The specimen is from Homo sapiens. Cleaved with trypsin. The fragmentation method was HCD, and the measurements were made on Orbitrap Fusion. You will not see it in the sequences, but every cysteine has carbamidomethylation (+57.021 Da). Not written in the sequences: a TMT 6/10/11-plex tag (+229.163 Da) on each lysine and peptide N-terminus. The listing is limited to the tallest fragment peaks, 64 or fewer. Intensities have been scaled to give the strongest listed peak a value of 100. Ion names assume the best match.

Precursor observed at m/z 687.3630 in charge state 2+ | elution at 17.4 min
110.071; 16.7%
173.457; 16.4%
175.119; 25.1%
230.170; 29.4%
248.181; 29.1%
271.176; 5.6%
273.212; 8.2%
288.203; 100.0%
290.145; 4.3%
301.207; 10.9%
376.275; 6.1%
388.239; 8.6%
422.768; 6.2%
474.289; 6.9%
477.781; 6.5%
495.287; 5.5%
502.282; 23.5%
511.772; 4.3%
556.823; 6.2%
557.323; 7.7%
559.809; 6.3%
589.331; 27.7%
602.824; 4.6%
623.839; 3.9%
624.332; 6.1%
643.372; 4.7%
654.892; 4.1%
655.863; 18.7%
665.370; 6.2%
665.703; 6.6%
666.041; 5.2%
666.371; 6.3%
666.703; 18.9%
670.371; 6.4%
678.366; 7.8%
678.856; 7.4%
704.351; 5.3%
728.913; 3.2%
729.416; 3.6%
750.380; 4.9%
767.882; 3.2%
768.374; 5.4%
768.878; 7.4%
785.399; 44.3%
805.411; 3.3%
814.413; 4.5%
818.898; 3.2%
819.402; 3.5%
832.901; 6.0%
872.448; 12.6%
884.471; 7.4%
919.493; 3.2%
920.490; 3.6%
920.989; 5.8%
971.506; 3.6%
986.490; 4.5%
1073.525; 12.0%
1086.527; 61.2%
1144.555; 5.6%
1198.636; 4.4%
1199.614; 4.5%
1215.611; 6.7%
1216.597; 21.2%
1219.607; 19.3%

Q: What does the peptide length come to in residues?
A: Peptide length = 11 residues.

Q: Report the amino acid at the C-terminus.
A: R, that is, arginine.

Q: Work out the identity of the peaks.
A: 175.119 -> y1, 230.170 -> whole tag, 271.176 -> y2-NH3, 273.212 -> a1, 288.203 -> y2, 301.207 -> b1, 388.239 -> b2, 474.289 -> a3, 502.282 -> b3, 589.331 -> y5, 670.371 -> b5, 678.366 -> precursor-H2O²⁺, 678.856 -> precursor-NH3²⁺, 704.351 -> y6, 768.374 -> b6-NH3, 785.399 -> b6, 872.448 -> y8, 884.471 -> b7, 971.506 -> b8, 986.490 -> y9, 1073.525 -> y10, 1086.527 -> b9, 1199.614 -> b10

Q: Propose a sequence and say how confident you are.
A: ASNPADVSDLR
Estimated probability: 0.99